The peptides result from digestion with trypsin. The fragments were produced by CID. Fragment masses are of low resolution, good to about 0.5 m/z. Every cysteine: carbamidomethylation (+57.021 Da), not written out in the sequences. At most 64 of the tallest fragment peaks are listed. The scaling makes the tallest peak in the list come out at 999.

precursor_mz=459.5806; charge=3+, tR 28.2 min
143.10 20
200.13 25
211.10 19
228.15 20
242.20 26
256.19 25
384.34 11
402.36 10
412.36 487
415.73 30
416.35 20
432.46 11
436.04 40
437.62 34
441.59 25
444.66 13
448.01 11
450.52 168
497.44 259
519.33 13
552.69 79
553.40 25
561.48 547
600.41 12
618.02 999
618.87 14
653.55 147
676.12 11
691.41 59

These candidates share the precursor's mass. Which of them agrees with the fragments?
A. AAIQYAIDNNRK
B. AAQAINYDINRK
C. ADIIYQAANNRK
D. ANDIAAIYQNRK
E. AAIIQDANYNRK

A fits best. b and y ion matches: 8 for A, 4 for B, 1 for C, 1 for D and 6 for E.

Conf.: confident
Matched peaks: y7(2+) at 415.73, y8(2+) at 497.44, y9(2+) at 561.48, y10(2+) at 618.02, y10(3+) at 412.36, y11(2+) at 653.55, y11(3+) at 436.04, b3 at 256.19